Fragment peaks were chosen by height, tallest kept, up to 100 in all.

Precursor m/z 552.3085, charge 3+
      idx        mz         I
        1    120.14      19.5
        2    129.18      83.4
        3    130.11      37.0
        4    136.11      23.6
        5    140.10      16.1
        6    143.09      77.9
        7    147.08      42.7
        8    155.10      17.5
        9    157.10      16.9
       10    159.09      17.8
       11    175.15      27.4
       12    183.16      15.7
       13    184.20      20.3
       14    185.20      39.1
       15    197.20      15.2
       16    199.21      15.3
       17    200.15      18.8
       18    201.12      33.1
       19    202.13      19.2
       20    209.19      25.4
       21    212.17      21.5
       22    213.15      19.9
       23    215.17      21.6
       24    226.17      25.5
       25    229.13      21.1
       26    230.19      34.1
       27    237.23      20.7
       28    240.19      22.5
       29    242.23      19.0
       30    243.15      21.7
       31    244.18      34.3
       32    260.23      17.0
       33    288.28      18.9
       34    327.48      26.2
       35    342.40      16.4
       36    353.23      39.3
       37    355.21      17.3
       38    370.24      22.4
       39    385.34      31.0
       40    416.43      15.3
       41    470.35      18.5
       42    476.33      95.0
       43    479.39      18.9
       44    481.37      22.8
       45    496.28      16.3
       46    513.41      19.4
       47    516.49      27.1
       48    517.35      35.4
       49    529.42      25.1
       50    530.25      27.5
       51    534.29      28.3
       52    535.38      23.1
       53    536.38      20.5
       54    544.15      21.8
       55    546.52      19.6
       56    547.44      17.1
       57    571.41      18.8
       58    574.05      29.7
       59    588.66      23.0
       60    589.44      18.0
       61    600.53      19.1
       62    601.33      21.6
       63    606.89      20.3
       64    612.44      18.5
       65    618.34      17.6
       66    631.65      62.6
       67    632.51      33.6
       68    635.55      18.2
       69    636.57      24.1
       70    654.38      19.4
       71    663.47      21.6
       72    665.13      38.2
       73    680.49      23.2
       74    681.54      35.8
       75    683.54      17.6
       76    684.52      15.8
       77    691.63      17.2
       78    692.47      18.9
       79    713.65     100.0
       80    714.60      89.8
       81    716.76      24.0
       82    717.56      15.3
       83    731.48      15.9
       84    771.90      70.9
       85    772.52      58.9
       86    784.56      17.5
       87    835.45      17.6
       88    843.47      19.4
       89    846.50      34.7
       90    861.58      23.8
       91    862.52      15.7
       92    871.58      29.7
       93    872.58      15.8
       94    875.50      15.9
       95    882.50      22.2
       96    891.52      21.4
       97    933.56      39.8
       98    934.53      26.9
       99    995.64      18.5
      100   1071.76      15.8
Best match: QTPGAESLSTAVKPLR (near certain)
Formula: C71H123N21O24 | Theoretical neutral mass: 1653.9050 Da | Neutral mass: 1653.904 Da | Residues whose order the peaks leave open: Q1-T2, G4-E6, S7-T10
Annotated peaks: y1 175.15 | b2-H2O 212.17 | b2 230.19 | y2 288.28 | y3 385.34 | y14 3+ 476.33 | y4 513.41 | precursor-H2O 3+ 546.52 | y5 612.44 | b7-NH3 654.38 | y13 2+ 665.13 | y6 683.54 | y14 2+ 713.65 | y7 or b8 784.56 | y8 or b9 871.58 | y10 1071.76

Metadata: This one is from Exaiptasia diaphana. Conditions of this sample: material: host tissue fraction (symbionts removed). Proteins were cut into peptides with trypsin. Spectra were recorded on Orbitrap Fusion Lumos using HCD fragmentation. Expect fragment mass errors of up to 0.5 m/z.